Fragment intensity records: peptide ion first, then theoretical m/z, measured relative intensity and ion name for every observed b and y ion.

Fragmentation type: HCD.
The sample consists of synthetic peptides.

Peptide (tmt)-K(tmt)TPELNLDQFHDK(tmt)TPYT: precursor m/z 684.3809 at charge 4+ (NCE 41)
120.066 <0.010> [y1]
283.129 <0.080> [y2]
294.218 <0.100> [b1++]
344.742 <0.200> [b2++]
380.182 <0.100> [y3]
457.789 <0.630> [b4++]
477.261 <0.010> [y6++]
481.229 <0.030> [y4]
514.331 <0.320> [b5++]
545.790 <0.070> [y7++]
571.353 <0.890> [b6++]
587.428 <0.090> [b1]
594.670 <0.020> [b11+++]
627.895 <0.190> [b7++]
633.012 <0.100> [b12+++]
685.408 <1.000> [b8++]
688.476 <0.060> [b2]
749.438 <0.320> [b9++]
822.972 <0.060> [b10++]
838.487 <0.090> [y5]
891.501 <0.010> [b11++]
914.571 <0.040> [b4]
949.015 <0.020> [b12++]
953.514 <0.100> [y6]
1027.655 <0.020> [b5]
1090.573 <0.050> [y7]
1141.698 <0.030> [b6]
1237.641 <0.010> [y8]
1369.809 <0.030> [b8]

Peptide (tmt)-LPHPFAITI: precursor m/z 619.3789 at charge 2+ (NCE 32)
233.150 <0.070> [y2]
337.713 <0.050> [b4++]
343.254 <0.080> [b1]
411.247 <0.400> [b5++]
440.307 <0.020> [b2]
446.766 <1.000> [b6++]
503.308 <0.240> [b7++]
553.832 <0.050> [b8++]
577.366 <0.390> [b3]
661.392 <0.030> [y6]
821.487 <0.010> [b5]
892.524 <0.030> [b6]
1005.608 <0.010> [b7]

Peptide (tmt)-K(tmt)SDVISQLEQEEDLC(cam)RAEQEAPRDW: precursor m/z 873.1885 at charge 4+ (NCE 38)
205.097 <0.010> [y1]
294.218 <0.020> [b1++]
320.124 <0.010> [y2]
337.734 <0.020> [b2++]
395.247 <1.000> [b3++]
444.781 <0.260> [b4++]
501.323 <0.210> [b5++]
544.839 <0.130> [b6++]
573.278 <0.090> [y4]
587.428 <0.030> [b1]
608.869 <0.260> [b7++]
629.302 <0.010> [y10++]
644.315 <0.110> [y5]
665.411 <0.100> [b8++]
709.318 <0.020> [y11++]
729.932 <0.110> [b9++]
765.860 <0.190> [y12++]
773.358 <0.020> [y6]
789.487 <0.100> [b3]
793.961 <0.030> [b10++]
823.373 <0.040> [y13++]
858.483 <0.030> [b11++]
863.779 <0.010> [b18+++]
887.894 <0.040> [y14++]
888.555 <0.050> [b4]
901.416 <0.040> [y7]
949.480 <0.010> [b20+++]
952.416 <0.020> [y15++]
980.517 <0.030> [b13++]
1001.640 <0.030> [b5]
1016.445 <0.030> [y16++]
1030.459 <0.020> [y8]
1080.966 <0.050> [y17++]
1088.672 <0.020> [b6]
1101.496 <0.040> [y9]
1137.508 <0.040> [y18++]
1201.537 <0.010> [y19++]
1216.730 <0.010> [b7]
1245.053 <0.050> [y20++]
1351.130 <0.020> [y22++]

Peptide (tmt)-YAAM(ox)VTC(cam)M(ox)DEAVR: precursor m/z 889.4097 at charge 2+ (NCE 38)
175.119 <0.620> [y1]
274.187 <0.060> [y2]
345.224 <0.340> [y3]
393.234 <0.840> [b1]
464.271 <0.630> [b2]
474.267 <1.000> [y4]
535.308 <0.560> [b3]
589.294 <0.100> [y5]
682.343 <0.130> [b4]
736.329 <0.020> [y6]
781.412 <0.110> [b5]
882.459 <0.080> [b6]
896.360 <0.060> [y7]
997.408 <0.020> [y8]
1042.490 <0.020> [b7]
1096.476 <0.020> [y9]

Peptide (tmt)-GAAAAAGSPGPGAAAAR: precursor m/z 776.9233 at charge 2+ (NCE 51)
175.119 <0.700> [y1]
246.156 <0.120> [y2]
287.192 <0.730> [b1]
317.193 <0.090> [y3]
358.229 <0.960> [b2]
388.230 <0.090> [y4]
429.266 <0.980> [b3]
459.267 <0.050> [y5]
500.303 <1.000> [b4]
516.289 <0.030> [y6]
571.340 <0.780> [b5]
613.342 <0.090> [y7]
642.377 <0.340> [b6]
670.363 <0.050> [y8]
699.399 <0.350> [b7]
767.416 <0.160> [y9]
786.431 <0.210> [b8]
854.448 <0.020> [y10]
911.469 <0.040> [y11]
940.505 <0.060> [b10]
982.506 <0.040> [y12]
1053.544 <0.030> [y13]
1124.581 <0.020> [y14]
1195.618 <0.010> [y15]
1266.655 <0.010> [y16]

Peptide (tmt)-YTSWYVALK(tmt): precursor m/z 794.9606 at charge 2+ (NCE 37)
376.276 <1.000> [y1]
393.234 <0.350> [b1]
489.360 <0.310> [y2]
494.281 <0.220> [b2]
560.397 <0.430> [y3]
581.313 <0.370> [b3]
659.465 <0.320> [y4]
767.393 <0.310> [b4]
822.529 <0.210> [y5]
930.456 <0.490> [b5]
1008.608 <0.100> [y6]
1029.524 <0.310> [b6]
1095.640 <0.130> [y7]
1100.561 <0.320> [b7]
1196.688 <0.160> [y8]
1213.646 <0.230> [b8]

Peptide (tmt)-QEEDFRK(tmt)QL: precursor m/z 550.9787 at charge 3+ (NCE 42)
120.081 <0.200> [imm(F)]
132.102 <0.020> [y1]
358.229 <0.170> [b1]
387.263 <0.020> [y4++]
460.798 <1.000> [y5++]
487.271 <0.170> [b2]
517.759 <0.020> [b6++]
582.832 <0.030> [y7++]
616.314 <0.110> [b3]
617.418 <0.100> [y3]
647.354 <0.020> [y8++]
731.341 <0.560> [b4]
878.409 <0.020> [b5]
1034.510 <0.010> [b6]

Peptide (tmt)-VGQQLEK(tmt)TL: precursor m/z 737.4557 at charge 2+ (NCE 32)
329.239 <0.890> [b1]
386.260 <0.210> [b2]
514.319 <0.370> [b3]
590.407 <0.510> [y3]
621.385 <1.000> [b7++]
642.377 <0.350> [b4]
671.908 <0.870> [b8++]
719.450 <0.350> [y4]
755.461 <0.300> [b5]
832.534 <0.220> [y5]
884.504 <0.380> [b6]
960.593 <0.190> [y6]
1088.651 <0.130> [y7]
1145.673 <0.770> [y8]

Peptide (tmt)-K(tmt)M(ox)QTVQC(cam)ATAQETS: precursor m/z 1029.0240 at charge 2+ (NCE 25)
207.098 <0.010> [y2]
336.140 <0.010> [y3]
464.199 <0.070> [y4]
535.236 <0.020> [y5]
587.428 <0.040> [b1]
636.284 <0.040> [y6]
675.867 <0.050> [b7++]
707.321 <0.030> [y7]
711.386 <0.110> [b8++]
734.464 <0.010> [b2]
761.910 <0.210> [b9++]
797.428 <0.330> [b10++]
861.458 <0.670> [b11++]
862.522 <0.020> [b3]
867.351 <0.030> [y8]
925.979 <1.000> [b12++]
963.570 <0.030> [b4]
976.503 <0.790> [b13++]
995.410 <0.060> [y9]
1062.638 <0.120> [b5]
1190.697 <0.100> [b6]
1350.727 <0.040> [b7]
1421.765 <0.050> [b8]
1522.812 <0.060> [b9]
1593.849 <0.060> [b10]

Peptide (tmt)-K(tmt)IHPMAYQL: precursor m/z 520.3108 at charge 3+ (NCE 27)
132.102 <0.130> [y1]
260.160 <0.100> [y2]
419.289 <0.450> [b3++]
423.224 <0.030> [y3]
467.816 <0.030> [b4++]
533.336 <0.330> [b5++]
568.854 <0.890> [b6++]
650.386 <1.000> [b7++]
714.415 <0.380> [b8++]
722.354 <0.020> [y6]
837.571 <0.030> [b3]

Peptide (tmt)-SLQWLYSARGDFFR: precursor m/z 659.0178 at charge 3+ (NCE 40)
175.119 <0.900> [y1]
317.202 <0.210> [b1]
322.187 <0.050> [y2]
430.286 <0.280> [b2]
434.725 <0.040> [y7++]
469.256 <0.680> [y3]
478.241 <0.050> [y8++]
558.345 <1.000> [b3]
584.283 <0.030> [y4]
641.304 <0.170> [y5]
709.354 <0.040> [y11++]
744.424 <0.440> [b4]
753.899 <0.510> [b11++]
773.383 <0.070> [y12++]
827.433 <0.040> [b12++]
829.926 <0.050> [y13++]
857.508 <0.180> [b5]
900.967 <0.060> [b13++]

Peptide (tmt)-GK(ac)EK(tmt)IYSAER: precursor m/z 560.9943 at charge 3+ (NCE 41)
175.119 <1.000> [y1]
287.192 <0.060> [b1]
293.674 <0.010> [b3++]
304.162 <0.020> [y2]
375.199 <0.040> [y3]
457.297 <0.090> [b2]
462.231 <0.090> [y4]
472.302 <0.340> [b4++]
528.845 <0.210> [b5++]
548.322 <0.070> [y7++]
586.340 <0.130> [b3]
610.376 <0.160> [b6++]
612.843 <0.040> [y8++]
625.294 <0.110> [y5]
653.892 <0.180> [b7++]
689.411 <0.110> [b8++]
697.896 <0.040> [y9++]
738.378 <0.070> [y6]
753.932 <0.190> [b9++]
1224.679 <0.010> [y8]

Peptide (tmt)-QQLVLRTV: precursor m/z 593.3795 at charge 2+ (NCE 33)
118.086 <0.060> [y1]
219.134 <0.200> [y2]
358.229 <0.380> [b1]
375.235 <0.080> [y3]
484.316 <1.000> [b6++]
486.287 <0.390> [b2]
488.319 <0.120> [y4]
534.840 <0.310> [b7++]
587.388 <0.150> [y5]
599.371 <0.530> [b3]
698.440 <0.710> [b4]
700.472 <0.130> [y6]
811.524 <0.350> [b5]
828.530 <0.430> [y7]